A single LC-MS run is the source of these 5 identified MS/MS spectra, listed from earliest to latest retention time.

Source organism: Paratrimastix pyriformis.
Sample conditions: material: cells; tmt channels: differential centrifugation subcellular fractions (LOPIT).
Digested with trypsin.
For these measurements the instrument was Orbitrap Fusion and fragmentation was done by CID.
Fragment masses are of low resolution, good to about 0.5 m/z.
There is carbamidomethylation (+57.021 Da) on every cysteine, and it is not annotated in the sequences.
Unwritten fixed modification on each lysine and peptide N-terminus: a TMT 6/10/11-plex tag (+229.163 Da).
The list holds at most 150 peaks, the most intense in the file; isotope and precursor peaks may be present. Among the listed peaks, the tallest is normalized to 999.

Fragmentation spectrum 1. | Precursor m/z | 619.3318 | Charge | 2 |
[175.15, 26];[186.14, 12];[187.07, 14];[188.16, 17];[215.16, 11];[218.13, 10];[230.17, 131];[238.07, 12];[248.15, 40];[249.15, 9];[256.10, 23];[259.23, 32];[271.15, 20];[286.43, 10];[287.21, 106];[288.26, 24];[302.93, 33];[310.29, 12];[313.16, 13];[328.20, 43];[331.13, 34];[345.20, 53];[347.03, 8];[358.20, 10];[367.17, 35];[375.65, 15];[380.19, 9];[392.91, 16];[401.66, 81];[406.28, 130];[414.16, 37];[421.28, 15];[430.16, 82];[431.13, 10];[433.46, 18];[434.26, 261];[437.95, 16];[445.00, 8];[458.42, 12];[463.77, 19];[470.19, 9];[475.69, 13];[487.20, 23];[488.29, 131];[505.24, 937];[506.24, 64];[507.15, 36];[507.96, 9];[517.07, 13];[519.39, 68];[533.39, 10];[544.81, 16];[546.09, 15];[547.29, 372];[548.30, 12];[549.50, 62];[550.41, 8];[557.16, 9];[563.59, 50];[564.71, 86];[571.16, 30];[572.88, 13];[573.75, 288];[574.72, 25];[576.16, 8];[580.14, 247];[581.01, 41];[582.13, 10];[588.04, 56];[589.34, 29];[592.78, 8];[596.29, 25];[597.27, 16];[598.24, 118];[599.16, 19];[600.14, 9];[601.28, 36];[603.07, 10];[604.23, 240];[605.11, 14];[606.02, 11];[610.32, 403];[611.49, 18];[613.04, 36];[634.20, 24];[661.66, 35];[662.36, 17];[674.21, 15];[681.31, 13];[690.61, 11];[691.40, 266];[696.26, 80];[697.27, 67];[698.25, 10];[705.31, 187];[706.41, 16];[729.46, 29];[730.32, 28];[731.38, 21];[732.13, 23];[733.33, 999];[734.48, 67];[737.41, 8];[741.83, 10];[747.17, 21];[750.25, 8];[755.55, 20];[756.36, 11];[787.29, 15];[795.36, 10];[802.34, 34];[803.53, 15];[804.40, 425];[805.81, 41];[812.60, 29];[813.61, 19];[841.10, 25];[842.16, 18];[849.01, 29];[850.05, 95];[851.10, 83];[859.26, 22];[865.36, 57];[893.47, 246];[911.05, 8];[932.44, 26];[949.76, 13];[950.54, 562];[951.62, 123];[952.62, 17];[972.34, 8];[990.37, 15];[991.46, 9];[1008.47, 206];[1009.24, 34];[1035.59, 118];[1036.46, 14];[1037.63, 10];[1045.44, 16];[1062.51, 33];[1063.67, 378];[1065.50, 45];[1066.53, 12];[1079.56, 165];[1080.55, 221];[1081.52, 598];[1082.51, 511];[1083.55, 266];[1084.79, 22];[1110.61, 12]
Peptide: GFLGECGIR
Confidence: confident
Modified residues: only the fixed ones
Chemical formula: C51[13C]4H89N14[15N]O15S
Mass error: +0.2 ppm
Intensity explained: 51%
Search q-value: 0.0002
Observed mass: 1236.649 Da
Order not fixed by the main ion series: none
Assigned peaks:
175.15: y1
259.23: a1
271.15: y2-NH3
287.21: b1
328.20: y3-NH3
345.20: y3
406.28: a2
434.26: b2
488.29: y4-NH3
505.24: y4
506.24: y4 isotope
519.39: a3
547.29: b3
548.30: b3 isotope
604.23: b4
605.11: b4 isotope
610.32: prec-H2O++
634.20: y5
691.40: y6
733.33: b5
734.48: b5 isotope
804.40: y7
893.47: b6
932.44: b7-H2O
950.54: b7
1035.59: a8
1063.67: b8

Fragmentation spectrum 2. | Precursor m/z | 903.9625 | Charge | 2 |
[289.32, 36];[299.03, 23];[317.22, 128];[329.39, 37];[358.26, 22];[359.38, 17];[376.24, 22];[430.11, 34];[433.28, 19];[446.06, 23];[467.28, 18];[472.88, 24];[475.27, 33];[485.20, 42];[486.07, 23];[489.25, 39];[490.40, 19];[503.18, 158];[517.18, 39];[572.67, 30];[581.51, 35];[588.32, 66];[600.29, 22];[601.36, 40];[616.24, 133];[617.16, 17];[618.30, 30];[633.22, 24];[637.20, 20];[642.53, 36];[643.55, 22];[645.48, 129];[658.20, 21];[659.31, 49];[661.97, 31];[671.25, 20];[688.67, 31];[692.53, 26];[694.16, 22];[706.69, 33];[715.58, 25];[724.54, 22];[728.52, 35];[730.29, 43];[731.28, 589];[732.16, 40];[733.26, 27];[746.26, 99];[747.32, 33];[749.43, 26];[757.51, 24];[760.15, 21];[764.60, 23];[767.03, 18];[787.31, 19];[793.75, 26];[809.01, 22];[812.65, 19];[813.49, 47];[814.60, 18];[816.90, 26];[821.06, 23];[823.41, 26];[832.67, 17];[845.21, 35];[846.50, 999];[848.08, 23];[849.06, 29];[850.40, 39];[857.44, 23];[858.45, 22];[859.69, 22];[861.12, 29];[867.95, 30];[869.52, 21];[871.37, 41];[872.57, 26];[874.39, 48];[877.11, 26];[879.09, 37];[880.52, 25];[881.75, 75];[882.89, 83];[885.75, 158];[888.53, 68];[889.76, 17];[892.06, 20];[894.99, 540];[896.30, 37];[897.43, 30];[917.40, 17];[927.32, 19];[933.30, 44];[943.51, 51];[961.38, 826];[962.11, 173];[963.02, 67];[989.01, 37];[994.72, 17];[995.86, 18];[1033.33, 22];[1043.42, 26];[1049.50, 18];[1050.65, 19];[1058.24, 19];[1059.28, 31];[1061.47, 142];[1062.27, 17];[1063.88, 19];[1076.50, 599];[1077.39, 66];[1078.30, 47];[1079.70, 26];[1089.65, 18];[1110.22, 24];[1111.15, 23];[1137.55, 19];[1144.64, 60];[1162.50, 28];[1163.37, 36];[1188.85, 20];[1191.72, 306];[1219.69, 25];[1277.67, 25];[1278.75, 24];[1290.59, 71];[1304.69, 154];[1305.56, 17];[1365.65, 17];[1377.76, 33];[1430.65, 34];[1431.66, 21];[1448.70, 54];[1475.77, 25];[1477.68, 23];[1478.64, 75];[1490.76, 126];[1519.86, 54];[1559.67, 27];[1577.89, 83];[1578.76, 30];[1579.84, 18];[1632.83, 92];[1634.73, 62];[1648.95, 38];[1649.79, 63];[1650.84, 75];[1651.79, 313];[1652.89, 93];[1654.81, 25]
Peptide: SWLDDSQTGASAAIR
Confidence: confident
Modified residues: only the fixed ones
Chemical formula: C74[13C]4H124N21[15N]O27
Mass error: -0.4 ppm
Intensity explained: 59%
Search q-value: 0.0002
Observed mass: 1805.910 Da
Order not fixed by the main ion series: A13-I14
Assigned peaks:
289.32: a1
317.22: b1
430.11: y4
475.27: a2
485.20: b2-H2O
503.18: b2
517.18: y5
616.24: b3
617.16: b3 isotope
645.48: y7
731.28: b4
732.16: b4 isotope
746.26: y8
747.32: y8 isotope
846.50: b5
857.44: y9-NH3
874.39: y9
894.99: prec-H2O++
933.30: b6
943.51: y10-H2O
961.38: y10
1043.42: b7-H2O
1061.47: b7
1062.27: b7 isotope
1076.50: y11
1077.39: y11 isotope
1162.50: b8
1191.72: y12
1219.69: b9
1290.59: b10
1304.69: y13
1305.56: y13 isotope
1377.76: b11
1430.65: b12-H2O
1448.70: b12
1490.76: y14
1632.83: b14

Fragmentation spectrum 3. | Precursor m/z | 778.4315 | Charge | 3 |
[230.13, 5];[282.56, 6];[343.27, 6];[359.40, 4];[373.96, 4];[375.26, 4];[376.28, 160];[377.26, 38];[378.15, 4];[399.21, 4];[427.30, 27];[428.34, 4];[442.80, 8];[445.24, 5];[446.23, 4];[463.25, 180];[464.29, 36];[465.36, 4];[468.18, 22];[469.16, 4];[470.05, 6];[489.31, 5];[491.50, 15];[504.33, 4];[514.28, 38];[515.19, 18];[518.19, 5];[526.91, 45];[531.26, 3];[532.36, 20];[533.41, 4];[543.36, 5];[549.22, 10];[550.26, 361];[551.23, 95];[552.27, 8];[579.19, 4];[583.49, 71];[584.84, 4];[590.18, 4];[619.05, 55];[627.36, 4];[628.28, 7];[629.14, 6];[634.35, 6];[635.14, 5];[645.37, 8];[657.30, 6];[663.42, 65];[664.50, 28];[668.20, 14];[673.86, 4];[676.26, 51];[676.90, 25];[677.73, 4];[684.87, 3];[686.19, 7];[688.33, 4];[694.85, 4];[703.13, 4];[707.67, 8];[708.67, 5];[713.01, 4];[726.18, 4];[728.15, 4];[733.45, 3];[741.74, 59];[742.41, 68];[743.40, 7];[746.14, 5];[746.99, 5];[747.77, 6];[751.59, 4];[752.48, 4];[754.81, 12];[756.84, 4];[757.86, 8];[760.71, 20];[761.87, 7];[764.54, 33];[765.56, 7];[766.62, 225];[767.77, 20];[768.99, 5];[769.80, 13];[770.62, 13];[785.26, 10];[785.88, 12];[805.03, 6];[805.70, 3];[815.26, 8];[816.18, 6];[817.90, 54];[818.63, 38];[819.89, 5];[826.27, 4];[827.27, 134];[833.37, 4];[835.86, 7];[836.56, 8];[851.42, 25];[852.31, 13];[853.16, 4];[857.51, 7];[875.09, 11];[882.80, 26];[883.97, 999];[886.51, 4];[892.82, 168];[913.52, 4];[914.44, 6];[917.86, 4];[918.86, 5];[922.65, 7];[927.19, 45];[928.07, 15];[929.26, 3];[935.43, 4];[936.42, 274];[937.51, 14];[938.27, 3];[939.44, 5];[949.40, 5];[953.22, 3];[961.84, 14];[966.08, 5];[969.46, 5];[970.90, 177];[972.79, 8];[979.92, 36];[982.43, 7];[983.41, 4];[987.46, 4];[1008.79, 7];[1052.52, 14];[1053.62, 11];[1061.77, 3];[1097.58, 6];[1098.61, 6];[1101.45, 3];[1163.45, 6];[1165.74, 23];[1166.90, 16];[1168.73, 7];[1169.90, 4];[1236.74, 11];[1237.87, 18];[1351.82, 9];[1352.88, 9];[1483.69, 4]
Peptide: IAENLNPALADMSTLSSK
Confidence: confident
Modified residues: only the fixed ones
Chemical formula: C95[13C]8H175N23[15N]2O33S
Mass error: +0.5 ppm
Intensity explained: 69%
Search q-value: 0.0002
Observed mass: 2332.273 Da
Order not fixed by the main ion series: I1-L9
Assigned peaks:
376.28: y1
377.26: y1 isotope
463.25: y2
464.29: y2 isotope
550.26: y3
551.23: y3 isotope
583.49: b9++
619.05: b10++
663.42: y4
664.50: y4 isotope
676.26: b11++
741.74: b12++
764.54: y5
765.56: y5 isotope
827.27: b14-H2O++
851.42: y6
852.31: y6 isotope
883.97: b15-H2O++
892.82: b15++
927.19: b16-H2O++
936.42: b16++
970.90: b17-H2O++ or b17-NH3++
1165.74: b9
1166.90: b9 isotope

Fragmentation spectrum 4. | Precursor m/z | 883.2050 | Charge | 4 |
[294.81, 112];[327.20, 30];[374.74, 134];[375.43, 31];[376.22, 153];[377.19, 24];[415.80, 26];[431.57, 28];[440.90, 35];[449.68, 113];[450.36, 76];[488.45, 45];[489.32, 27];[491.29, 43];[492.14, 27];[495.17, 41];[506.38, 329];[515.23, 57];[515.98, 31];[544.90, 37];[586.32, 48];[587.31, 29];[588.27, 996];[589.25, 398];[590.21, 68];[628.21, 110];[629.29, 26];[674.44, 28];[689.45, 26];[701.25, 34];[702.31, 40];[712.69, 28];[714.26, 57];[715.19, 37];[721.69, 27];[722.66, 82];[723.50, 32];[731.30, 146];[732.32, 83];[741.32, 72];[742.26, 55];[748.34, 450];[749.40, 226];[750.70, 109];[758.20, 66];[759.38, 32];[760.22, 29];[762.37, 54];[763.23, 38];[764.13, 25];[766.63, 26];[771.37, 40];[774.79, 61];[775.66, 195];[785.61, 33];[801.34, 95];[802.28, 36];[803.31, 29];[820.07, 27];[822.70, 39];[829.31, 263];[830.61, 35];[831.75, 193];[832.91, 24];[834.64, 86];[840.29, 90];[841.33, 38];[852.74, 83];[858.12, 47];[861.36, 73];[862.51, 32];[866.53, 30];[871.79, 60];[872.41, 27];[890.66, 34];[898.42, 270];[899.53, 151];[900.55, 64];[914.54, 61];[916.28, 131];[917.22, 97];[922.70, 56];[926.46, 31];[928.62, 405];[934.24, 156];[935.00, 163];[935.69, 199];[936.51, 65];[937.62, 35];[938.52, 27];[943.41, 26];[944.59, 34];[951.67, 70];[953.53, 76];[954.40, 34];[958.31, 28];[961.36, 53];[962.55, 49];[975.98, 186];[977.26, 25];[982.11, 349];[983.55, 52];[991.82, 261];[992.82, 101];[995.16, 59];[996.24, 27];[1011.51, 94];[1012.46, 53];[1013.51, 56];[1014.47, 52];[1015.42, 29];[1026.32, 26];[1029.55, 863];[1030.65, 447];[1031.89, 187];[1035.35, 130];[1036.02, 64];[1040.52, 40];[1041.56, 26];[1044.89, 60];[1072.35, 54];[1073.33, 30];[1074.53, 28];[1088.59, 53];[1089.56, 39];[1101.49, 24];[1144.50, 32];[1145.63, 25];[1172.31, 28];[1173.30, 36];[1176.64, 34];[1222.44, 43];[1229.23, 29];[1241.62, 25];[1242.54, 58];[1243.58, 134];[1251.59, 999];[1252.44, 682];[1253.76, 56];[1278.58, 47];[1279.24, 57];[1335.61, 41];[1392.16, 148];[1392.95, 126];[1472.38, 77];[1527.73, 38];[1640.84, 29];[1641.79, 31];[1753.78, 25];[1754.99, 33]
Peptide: QLDDGASIPDNSVDIVISNCVINLCPDK
Confidence: confident
Modified residues: only the fixed ones
Chemical formula: C144[13C]8H251N37[15N]2O52S2
Mass error: +1.8 ppm
Intensity explained: 50%
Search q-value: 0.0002
Observed mass: 3528.791 Da
Order not fixed by the main ion series: Q1-D3, G5-S7, P9-D10, N11-V16, S18-V21, I22-N23
Assigned peaks:
294.81: y3++
374.74: y4++
376.22: y1
377.19: y1 isotope
491.29: y2
586.32: b3
588.27: y3
589.25: y3 isotope
701.25: b4
731.30: y4-NH3 or y10++
741.32: b5-NH3
748.34: y4
749.40: y4 isotope
801.34: a6
829.31: b6 or b14++
861.36: y5
862.51: y5 isotope
898.42: b7-H2O
899.53: b7-H2O isotope
916.28: b7
917.22: b7 isotope
928.62: y14-H2O++
935.00: b16++
991.82: b17++
1011.51: b8-H2O
1029.55: b8
1030.65: b8 isotope
1035.35: b18++ or y16-H2O++
1088.59: y7
1089.56: y7 isotope
1241.62: b10
1251.59: y20++
1392.16: b24++

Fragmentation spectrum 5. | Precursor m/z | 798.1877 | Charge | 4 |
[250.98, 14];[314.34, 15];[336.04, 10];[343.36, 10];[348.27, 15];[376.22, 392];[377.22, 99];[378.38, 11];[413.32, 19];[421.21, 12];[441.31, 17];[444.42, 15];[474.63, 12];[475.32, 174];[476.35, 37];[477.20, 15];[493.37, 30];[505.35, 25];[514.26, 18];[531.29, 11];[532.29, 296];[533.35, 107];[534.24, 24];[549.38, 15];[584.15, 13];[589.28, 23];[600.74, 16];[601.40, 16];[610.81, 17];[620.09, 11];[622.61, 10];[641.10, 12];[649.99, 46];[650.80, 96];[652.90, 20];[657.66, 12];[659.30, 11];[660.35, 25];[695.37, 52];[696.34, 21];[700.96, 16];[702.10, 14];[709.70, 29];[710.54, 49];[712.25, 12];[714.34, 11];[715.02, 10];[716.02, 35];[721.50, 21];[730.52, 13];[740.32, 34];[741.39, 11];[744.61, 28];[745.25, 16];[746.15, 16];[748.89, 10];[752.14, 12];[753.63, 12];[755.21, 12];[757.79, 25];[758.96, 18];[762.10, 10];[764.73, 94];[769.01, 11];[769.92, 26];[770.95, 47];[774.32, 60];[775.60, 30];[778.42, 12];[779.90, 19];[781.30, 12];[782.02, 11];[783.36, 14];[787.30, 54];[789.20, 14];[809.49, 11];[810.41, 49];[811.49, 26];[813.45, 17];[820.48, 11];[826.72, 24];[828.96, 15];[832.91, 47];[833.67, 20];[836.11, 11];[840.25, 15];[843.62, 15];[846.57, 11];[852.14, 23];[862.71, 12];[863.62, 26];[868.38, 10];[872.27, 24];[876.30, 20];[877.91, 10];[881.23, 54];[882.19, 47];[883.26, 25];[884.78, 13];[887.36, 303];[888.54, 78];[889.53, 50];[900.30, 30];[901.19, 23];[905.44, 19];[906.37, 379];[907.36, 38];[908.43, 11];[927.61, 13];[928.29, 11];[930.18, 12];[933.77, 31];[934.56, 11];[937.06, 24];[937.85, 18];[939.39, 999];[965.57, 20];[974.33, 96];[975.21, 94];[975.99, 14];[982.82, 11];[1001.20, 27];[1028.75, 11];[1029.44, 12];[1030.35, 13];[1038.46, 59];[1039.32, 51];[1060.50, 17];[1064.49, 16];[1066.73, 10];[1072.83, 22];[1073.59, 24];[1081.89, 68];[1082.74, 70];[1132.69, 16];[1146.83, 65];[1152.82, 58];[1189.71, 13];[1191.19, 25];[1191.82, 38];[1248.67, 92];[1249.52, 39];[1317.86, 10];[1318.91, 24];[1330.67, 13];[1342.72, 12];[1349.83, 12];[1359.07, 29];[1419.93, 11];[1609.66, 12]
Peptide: LFVANLPFSVTSEQLAQSFADYGVK
Confidence: confident
Modified residues: only the fixed ones
Chemical formula: C143[13C]8H231N31[15N]2O42
Mass error: +1.7 ppm
Intensity explained: 30%
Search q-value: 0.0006
Observed mass: 3188.722 Da
Order not fixed by the main ion series: L1-V3, P7-V10, T11-A16, Q17-A20
Assigned peaks:
376.22: y1
377.22: y1 isotope
475.32: y2
476.35: y2 isotope
532.29: y3
533.35: y3 isotope
589.28: b3
660.35: b4
695.37: y4
696.34: y4 isotope
774.32: b5
810.41: y5
811.49: y5 isotope
887.36: b6
888.54: b6 isotope
937.06: y15++
974.33: b16++